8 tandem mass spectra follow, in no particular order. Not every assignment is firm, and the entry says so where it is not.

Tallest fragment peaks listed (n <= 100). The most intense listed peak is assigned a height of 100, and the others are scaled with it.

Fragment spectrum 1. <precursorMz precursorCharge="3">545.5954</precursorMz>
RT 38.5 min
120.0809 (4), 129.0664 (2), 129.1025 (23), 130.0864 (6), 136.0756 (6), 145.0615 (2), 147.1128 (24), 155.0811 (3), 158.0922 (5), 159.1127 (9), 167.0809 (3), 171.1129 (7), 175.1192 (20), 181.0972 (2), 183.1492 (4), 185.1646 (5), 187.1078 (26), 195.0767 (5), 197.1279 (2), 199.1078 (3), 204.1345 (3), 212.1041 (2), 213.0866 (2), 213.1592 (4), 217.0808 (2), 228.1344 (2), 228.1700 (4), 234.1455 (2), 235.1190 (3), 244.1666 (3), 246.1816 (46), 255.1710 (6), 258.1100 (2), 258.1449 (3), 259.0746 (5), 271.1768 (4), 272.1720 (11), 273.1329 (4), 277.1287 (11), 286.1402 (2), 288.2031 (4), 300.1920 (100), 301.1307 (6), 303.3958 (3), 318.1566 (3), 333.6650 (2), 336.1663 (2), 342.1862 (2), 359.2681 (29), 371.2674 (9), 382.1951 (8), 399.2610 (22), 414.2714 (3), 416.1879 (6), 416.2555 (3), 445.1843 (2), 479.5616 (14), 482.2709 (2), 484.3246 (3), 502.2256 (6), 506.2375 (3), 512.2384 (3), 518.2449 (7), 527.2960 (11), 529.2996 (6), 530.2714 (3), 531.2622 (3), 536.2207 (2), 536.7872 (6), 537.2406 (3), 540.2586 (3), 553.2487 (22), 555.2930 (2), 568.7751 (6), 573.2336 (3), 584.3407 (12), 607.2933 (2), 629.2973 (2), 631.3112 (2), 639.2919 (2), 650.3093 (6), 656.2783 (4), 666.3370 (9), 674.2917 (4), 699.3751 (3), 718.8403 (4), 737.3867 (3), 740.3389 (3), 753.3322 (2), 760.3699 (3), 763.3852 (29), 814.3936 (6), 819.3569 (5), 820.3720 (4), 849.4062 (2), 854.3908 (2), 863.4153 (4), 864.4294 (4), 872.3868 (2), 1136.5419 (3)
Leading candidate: TPHYGSQTPLHD(-18.01)GSR
Assignment confidence: 0.60
Not ruled out: TPHYGSQTPLHDGS(-18.01)R - 0.25
Positional isomers that this scan does not fully resolve.
Protein match: Transcription elongation factor SPT5 (SUPT5H, O00267)
Measured neutral mass: 1633.764 Da
Labelled peaks for the leading candidate: 175.1192 y1, 416.1879 y4, 553.2487 y5, 277.1287 y5²⁺, 666.3370 y6, 333.6650 y6²⁺, 763.3852 y7, 382.1951 y7²⁺, 864.4294 y8, 540.2586 y10²⁺, 1136.5419 y11, 568.7751 y11²⁺, 650.3093 y12²⁺, 718.8403 y13²⁺, 479.5616 y13³⁺, 199.1078 b2, 336.1663 b3, 872.3868 b8, 158.0922 y1-NH3, 536.2207 y5-NH3, 531.2622 y10-H2O²⁺, 181.0972 b2-H2O, 318.1566 b3-H2O, 753.3322 b7-H2O, 854.3908 b8-H2O, 171.1129 a2, 445.1843 int HYGS, 136.0756 immonium Y

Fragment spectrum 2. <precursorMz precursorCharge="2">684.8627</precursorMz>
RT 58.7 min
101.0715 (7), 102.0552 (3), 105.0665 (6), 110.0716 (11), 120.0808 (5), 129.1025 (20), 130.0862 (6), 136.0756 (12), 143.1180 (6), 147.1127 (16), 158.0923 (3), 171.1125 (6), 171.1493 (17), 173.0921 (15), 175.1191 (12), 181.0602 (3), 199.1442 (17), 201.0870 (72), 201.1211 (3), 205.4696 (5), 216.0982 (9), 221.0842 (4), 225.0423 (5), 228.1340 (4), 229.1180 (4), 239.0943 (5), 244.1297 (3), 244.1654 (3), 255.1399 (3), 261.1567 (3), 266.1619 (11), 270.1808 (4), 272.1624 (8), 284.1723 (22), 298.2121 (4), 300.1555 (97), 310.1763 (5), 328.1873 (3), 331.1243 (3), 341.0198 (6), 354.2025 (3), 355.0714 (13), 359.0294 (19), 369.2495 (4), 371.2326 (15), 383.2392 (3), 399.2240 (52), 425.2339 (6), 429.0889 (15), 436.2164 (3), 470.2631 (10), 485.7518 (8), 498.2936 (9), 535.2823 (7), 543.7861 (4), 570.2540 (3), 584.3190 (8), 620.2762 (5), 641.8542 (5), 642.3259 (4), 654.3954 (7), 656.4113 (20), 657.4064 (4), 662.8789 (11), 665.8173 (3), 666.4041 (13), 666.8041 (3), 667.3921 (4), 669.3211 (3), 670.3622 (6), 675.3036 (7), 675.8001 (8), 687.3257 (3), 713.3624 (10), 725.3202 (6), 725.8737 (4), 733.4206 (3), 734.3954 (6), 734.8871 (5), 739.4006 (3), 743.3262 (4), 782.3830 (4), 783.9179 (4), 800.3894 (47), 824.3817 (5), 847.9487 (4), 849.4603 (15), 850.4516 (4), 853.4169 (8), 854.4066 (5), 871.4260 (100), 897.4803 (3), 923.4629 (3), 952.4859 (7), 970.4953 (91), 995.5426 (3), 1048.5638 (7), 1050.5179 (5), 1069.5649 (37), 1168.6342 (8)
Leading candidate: AEVVVASENSVHK
Assignment confidence: 0.99
Modifications: none
Protein match: Cleavage and polyadenylation specificity factor subunit 7 (CPSF7, Q8N684)
Measured neutral mass: 1367.711 Da
Residues the ladder does not order: A1-E2, N9-S10
Labelled peaks: 147.1127 y1, 284.1723 y2, 383.2392 y3, 584.3190 y5, 713.3624 y6, 800.3894 y7, 871.4260 y8, 436.2164 y8²⁺, 970.4953 y9, 485.7518 y9²⁺, 1069.5649 y10, 535.2823 y10²⁺, 1168.6342 y11, 201.0870 b2, 300.1555 b3, 399.2240 b4, 498.2936 b5, 129.1025 y1-H2O, 130.0862 y1-NH3, 266.1619 y2-H2O, 782.3830 y7-H2O, 853.4169 y8-H2O, 854.4066 y8-NH3, 952.4859 y9-H2O, 173.0921 a2, 272.1624 a3, 143.1180 int VA-CO, 171.1125 int VA, 171.1493 int VV-CO, 199.1442 int VV, 229.1180 int EV, 270.1808 int VVA, 298.2121 int VVV, 310.1763 int EVV-H2O, 328.1873 int EVV, 331.1243 int SEN, 369.2495 int VVVA, 102.0552 immonium E, 110.0716 immonium H

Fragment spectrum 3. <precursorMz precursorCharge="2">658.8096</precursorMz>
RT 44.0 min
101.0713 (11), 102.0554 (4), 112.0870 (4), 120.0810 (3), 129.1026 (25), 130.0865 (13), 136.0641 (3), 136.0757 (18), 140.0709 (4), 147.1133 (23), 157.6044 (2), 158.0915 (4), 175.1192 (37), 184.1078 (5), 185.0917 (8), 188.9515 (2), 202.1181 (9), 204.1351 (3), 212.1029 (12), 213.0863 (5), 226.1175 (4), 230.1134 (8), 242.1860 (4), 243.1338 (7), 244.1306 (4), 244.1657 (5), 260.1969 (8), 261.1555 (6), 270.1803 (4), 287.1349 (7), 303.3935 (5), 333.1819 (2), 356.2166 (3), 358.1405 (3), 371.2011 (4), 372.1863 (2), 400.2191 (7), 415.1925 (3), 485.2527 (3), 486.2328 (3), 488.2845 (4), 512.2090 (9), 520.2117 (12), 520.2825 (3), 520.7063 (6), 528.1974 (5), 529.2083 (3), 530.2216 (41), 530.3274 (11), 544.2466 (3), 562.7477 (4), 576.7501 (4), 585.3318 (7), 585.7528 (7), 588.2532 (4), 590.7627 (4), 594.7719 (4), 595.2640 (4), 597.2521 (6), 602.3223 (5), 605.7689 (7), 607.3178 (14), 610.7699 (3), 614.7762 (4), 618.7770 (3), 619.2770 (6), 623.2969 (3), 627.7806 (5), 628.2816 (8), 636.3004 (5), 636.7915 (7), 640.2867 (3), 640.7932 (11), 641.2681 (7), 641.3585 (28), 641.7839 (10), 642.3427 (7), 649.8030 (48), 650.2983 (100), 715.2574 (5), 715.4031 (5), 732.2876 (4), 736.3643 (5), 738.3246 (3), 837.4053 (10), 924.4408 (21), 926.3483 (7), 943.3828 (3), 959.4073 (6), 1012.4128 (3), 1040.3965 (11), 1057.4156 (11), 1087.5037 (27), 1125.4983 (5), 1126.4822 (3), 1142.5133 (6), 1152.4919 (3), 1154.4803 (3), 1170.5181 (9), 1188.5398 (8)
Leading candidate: QTYSTEPNNLK with a sodium ion in place of a proton (+21.982 Da); the site is not settled
Assignment confidence: 0.90
Protein match: Large ribosomal subunit protein eL28 (RPL28, P46779)
Measured neutral mass: 1315.605 Da
Labelled peaks: 147.1133 y1, 260.1969 y2, 488.2845 y4, 585.3318 y5, 736.3643 y6, 837.4053 y7, 924.4408 y8, 1087.5037 y9, 544.2466 y9²⁺, 1188.5398 y10, 594.7719 y10²⁺, 230.1134 b2, 732.2876 b6, 943.3828 b8, 1057.4156 b9, 1170.5181 b10, 129.1026 y1-H2O, 130.0865 y1-NH3, 242.1860 y2-H2O, 212.1029 b2-H2O, 213.0863 b2-NH3, 715.2574 b6-NH3, 926.3483 b8-NH3, 1040.3965 b9-NH3, 1152.4919 b10-H2O, 101.0713 a1, 202.1181 a2, 1142.5133 a10, 649.8030 prec-H2O²⁺, 650.2983 prec-NH3²⁺, 136.0757 immonium Y

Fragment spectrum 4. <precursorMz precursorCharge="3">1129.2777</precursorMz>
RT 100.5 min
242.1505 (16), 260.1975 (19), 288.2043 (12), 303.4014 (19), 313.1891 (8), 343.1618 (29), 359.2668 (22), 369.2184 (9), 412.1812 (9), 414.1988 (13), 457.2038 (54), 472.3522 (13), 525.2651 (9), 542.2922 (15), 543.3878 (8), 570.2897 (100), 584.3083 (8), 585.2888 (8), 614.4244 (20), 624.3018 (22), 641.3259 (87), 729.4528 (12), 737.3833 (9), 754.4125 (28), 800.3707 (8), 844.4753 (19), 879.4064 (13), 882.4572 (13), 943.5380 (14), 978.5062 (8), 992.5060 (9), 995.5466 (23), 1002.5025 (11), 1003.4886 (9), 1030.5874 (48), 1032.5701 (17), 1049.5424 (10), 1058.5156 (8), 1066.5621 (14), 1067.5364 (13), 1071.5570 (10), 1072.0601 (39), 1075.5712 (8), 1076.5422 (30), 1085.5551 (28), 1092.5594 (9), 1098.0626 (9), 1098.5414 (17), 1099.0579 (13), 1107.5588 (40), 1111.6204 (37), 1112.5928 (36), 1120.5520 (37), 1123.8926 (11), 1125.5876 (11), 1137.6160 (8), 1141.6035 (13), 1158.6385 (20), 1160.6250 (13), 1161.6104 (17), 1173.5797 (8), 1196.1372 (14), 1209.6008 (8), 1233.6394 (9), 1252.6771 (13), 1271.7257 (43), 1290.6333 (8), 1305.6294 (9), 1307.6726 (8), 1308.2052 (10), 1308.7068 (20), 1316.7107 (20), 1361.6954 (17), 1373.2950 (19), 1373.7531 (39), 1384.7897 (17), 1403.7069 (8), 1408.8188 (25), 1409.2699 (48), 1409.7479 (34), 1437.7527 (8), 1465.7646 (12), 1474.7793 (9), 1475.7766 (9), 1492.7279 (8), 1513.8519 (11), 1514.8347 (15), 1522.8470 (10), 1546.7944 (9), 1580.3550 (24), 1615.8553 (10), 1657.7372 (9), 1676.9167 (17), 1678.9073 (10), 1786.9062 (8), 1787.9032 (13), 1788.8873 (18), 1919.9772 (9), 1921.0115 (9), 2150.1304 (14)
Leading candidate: (+57.02)-VADNLAIQLAAVTEDKYEILQSVDDAAIVIK
Assignment confidence: 0.75
Not ruled out: anything else - 0.25
Measured neutral mass: 3384.811 Da
Labelled peaks: 260.1975 y2, 359.2668 y3, 472.3522 y4, 543.3878 y5, 614.4244 y6, 729.4528 y7, 844.4753 y8, 943.5380 y9, 1030.5874 y10, 1158.6385 y11, 1271.7257 y12, 1513.8519 y14, 1676.9167 y15, 2150.1304 y19, 1075.5712 y19²⁺, 1160.6250 y21²⁺, 1196.1372 y22²⁺, 1252.6771 y23²⁺, 1316.7107 y24²⁺, 343.1618 b3, 457.2038 b4, 570.2897 b5, 641.3259 b6, 754.4125 b7, 995.5466 b9, 1137.6160 b11, 1141.6035 y11-NH3, 1066.5621 y19-H2O²⁺, 1308.2052 y24-NH3²⁺, 624.3018 b6-NH3, 737.3833 b7-NH3, 992.5060 b18-H2O²⁺, 542.2922 a5, 242.1505 int IQ, 313.1891 int AIQ, 414.1988 int ADNL, 1308.7068 y24-NH3²⁺+i

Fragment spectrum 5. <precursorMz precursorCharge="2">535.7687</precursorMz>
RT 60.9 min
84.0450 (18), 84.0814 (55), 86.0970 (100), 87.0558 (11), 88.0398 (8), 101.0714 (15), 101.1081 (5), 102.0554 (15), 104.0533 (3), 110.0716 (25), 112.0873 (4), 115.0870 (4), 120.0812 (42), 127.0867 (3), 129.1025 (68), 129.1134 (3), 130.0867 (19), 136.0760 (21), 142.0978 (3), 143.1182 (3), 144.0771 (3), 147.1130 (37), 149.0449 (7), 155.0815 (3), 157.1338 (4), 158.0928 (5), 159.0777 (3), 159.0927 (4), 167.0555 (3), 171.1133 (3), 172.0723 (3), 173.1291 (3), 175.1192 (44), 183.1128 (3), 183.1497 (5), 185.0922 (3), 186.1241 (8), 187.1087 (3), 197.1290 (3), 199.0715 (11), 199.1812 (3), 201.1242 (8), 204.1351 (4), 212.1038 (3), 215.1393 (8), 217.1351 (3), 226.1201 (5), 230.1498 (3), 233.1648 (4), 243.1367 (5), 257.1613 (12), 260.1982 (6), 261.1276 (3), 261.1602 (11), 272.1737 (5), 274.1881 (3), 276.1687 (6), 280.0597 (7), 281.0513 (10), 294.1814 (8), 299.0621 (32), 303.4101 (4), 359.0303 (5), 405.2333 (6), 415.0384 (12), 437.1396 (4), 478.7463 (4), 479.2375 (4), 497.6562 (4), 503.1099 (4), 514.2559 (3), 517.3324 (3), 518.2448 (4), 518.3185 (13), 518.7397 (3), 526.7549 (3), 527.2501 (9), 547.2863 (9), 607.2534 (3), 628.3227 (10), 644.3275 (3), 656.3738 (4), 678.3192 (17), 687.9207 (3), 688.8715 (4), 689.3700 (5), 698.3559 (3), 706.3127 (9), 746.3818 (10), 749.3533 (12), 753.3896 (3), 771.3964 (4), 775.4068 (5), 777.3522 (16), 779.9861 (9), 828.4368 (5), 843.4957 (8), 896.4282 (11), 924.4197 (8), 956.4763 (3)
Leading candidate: NGQDLGVAFK with a sodium ion in place of a proton (+21.982 Da) (unlocalised)
Assignment confidence: 0.90
Protein match: Heterogeneous nuclear ribonucleoprotein U (HNRNPU, Q00839)
Measured neutral mass: 1069.523 Da
Labelled peaks: 147.1130 y1, 294.1814 y2, 261.1602 y5²⁺, 771.3964 y7, 956.4763 y9, 478.7463 y9²⁺, 172.0723 b2, 437.1396 b4, 607.2534 b6, 706.3127 b7, 777.3522 b8, 924.4197 b9, 129.1025 y1-H2O, 130.0867 y1-NH3, 276.1687 y2-H2O, 753.3896 y7-H2O, 87.0558 a1, 144.0771 a2, 678.3192 a7, 749.3533 a8, 896.4282 a9, 526.7549 prec-H2O²⁺, 527.2501 prec-NH3²⁺, 84.0450 immonium Q-NH3, 84.0814 immonium K-NH3, 86.0970 immonium L/I, 101.0714 immonium Q, 101.1081 immonium K, 120.0812 immonium F

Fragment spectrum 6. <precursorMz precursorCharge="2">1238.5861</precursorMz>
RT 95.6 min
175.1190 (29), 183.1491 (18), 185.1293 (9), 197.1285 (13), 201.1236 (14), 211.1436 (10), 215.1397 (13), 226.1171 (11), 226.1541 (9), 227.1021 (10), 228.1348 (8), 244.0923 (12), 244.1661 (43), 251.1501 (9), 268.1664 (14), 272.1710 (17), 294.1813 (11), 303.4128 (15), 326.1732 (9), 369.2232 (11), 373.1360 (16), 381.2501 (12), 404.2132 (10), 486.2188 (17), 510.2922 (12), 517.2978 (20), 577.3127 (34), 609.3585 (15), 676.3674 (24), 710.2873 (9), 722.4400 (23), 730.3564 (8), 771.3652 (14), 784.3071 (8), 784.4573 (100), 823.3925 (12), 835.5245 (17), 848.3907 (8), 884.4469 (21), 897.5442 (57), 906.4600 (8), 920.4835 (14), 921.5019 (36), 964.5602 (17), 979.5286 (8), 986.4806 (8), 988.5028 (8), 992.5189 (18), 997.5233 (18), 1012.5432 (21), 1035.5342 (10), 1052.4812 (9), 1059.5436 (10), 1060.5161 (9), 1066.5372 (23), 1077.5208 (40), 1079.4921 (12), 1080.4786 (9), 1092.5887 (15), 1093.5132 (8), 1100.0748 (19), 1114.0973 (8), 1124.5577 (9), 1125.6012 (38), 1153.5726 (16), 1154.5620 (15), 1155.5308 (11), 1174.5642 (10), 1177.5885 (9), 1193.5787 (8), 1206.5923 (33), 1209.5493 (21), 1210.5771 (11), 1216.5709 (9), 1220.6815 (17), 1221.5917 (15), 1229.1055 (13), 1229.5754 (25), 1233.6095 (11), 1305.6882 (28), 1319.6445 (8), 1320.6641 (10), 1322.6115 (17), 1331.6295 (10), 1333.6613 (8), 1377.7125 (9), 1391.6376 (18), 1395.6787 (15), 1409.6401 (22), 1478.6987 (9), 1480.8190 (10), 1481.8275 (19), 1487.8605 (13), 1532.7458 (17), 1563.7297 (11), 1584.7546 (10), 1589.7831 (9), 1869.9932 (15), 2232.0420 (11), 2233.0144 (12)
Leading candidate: DQELYFFHELSPGSC(+71.04)FFLPK with an M+1 precursor
Assignment confidence: 0.90
Modifications: propionamide on C15
Protein match: Threonine--tRNA ligase 1, cytoplasmic (TARS1, P26639)
Measured neutral mass: 2475.158 Da (M+1 peak)
Residues the ladder does not order: D1-Q2, Y5-F7, E9-L10, P12-G13, S14-L18, P19-K20
Labelled peaks: 244.1661 y2, 1066.5372 y9, 1153.5726 y10, 1395.6787 y12, 1532.7458 y13, 244.0923 b2, 373.1360 b3, 486.2188 b4, 1080.4786 b8, 1322.6115 b10, 1409.6401 b11, 1563.7297 b13, 2232.0420 b18, 226.1541 y2-H2O, 1377.7125 y12-H2O, 986.4806 y16-H2O²⁺, 1391.6376 b11-H2O, 1052.4812 a8, 1229.1055 prec-H2O²⁺, 1229.5754 prec-NH3²⁺

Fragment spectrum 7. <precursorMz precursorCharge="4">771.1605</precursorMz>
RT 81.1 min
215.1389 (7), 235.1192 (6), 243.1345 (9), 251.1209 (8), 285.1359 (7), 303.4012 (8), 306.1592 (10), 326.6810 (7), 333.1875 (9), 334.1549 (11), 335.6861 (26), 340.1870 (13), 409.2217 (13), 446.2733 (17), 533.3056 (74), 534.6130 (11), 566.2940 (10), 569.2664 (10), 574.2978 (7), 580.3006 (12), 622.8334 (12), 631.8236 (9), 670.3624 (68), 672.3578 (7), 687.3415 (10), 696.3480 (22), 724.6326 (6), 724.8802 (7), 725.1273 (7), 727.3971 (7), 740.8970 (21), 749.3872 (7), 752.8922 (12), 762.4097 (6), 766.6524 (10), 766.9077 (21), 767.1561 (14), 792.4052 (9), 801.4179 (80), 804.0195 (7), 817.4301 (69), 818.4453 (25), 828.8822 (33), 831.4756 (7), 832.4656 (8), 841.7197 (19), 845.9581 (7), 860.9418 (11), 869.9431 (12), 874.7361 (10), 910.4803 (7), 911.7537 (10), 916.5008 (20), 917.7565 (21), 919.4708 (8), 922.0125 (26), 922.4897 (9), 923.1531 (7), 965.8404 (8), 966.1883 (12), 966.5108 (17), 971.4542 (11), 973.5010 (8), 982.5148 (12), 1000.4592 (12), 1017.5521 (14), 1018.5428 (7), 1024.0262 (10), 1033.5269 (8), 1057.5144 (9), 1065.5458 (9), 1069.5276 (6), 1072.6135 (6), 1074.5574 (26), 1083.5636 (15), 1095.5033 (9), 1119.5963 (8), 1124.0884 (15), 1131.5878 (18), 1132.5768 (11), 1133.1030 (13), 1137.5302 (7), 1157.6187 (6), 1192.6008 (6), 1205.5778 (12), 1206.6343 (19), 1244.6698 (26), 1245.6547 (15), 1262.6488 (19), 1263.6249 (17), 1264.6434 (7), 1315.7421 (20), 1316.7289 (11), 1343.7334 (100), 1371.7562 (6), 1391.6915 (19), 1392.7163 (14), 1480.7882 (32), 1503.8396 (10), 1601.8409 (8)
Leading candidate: SVQSSERPLFLVHPIEGSTTVFHSLASR
Assignment confidence: 0.99
Modifications: none
Protein match: Fatty acid synthase (FASN, P49327)
Measured neutral mass: 3080.613 Da
Residues the ladder does not order: S1-V2, S4-F10, G17-S18, A26-R28
Labelled peaks: 333.1875 y3, 446.2733 y4, 533.3056 y5, 670.3624 y6, 335.6861 y6²⁺, 817.4301 y7, 409.2217 y7²⁺, 916.5008 y8, 1017.5521 y9, 1262.6488 y12, 631.8236 y12²⁺, 1391.6915 y13, 696.3480 y13²⁺, 752.8922 y14²⁺, 1601.8409 y15, 801.4179 y15²⁺, 534.6130 y15³⁺, 869.9431 y16²⁺, 580.3006 y16³⁺, 919.4708 y17²⁺, 923.1531 y25³⁺, 965.8404 y26³⁺, 724.6326 y26⁴⁺, 1131.5878 b10, 566.2940 b10²⁺, 1244.6698 b11, 622.8334 b11²⁺, 1343.7334 b12, 1480.7882 b13, 740.8970 b13²⁺, 845.9581 b15²⁺, 910.4803 b16²⁺, 982.5148 b18²⁺, 1083.5636 b20²⁺, 1133.1030 b21²⁺, 1206.6343 b22²⁺, 326.6810 y6-H2O²⁺, 687.3415 y13-H2O²⁺, 792.4052 y15-H2O²⁺, 860.9418 y16-H2O²⁺, 966.5108 b9-H2O, 973.5010 b18-H2O²⁺, 1024.0262 b19-H2O²⁺, 1074.5574 b20-H2O²⁺, 1124.0884 b21-H2O²⁺, 1315.7421 a12, 766.6524 prec-H2O⁴⁺, 766.9077 prec-NH3⁴⁺, 215.1389 int IE-CO, 235.1192 int HP, 243.1345 int IE, 285.1359 int FH, 340.1870 int PIE, 724.8802 y26⁴⁺+i, 725.1273 y26⁴⁺+2i, 767.1561 prec-NH3⁴⁺+i

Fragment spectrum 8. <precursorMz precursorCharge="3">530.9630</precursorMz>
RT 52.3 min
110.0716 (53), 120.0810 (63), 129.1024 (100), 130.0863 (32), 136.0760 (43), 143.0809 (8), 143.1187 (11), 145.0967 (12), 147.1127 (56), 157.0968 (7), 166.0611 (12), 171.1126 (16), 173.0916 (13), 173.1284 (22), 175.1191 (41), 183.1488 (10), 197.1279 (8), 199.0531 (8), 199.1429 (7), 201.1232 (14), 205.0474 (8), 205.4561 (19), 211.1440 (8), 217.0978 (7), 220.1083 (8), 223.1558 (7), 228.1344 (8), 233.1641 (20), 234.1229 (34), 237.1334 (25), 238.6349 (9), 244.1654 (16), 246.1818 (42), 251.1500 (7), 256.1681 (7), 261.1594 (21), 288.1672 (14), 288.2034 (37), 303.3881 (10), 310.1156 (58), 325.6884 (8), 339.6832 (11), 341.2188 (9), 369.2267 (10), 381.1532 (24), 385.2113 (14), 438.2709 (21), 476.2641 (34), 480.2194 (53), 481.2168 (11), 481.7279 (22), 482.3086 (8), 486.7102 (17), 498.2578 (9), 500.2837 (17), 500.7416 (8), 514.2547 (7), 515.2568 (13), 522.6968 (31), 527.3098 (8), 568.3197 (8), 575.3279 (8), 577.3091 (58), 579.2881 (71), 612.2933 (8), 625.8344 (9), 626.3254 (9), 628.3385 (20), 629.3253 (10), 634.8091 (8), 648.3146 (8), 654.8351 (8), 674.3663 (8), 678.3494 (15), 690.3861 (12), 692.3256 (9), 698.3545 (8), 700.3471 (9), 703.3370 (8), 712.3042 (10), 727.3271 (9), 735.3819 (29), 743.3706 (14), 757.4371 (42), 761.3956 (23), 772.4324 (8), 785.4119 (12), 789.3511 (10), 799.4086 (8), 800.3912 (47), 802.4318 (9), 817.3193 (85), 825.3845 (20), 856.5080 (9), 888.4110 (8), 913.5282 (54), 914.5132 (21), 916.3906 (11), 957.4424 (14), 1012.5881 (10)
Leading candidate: (+57.02)-DHAVVVGVYRPPPK
Assignment confidence: 0.75
Not ruled out: anything else - 0.25
Measured neutral mass: 1589.867 Da
Labelled peaks: 147.1127 y1, 244.1654 y2, 341.2188 y3, 171.1126 y3²⁺, 438.2709 y4, 757.4371 y6, 856.5080 y7, 913.5282 y8, 1012.5881 y9, 310.1156 b2, 381.1532 b3, 480.2194 b4, 579.2881 b5, 678.3494 b6, 339.6832 b6²⁺, 735.3819 b7, 577.3091 b10²⁺, 625.8344 b11²⁺, 674.3663 b12²⁺, 129.1024 y1-H2O, 130.0863 y1-NH3, 476.2641 int GVYR, 110.0716 immonium H, 136.0760 immonium Y

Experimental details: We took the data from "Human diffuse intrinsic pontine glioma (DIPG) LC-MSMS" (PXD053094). The biological material was derived from Homo sapiens. Sample conditions: material: anti-Flag immunoprecipitate from whole-cell lysate; extract: Flag affinity pull-down, SDS-PAGE gel bands. The digest was prepared with trypsin. Instrument: Q Exactive HF; fragmentation: HCD.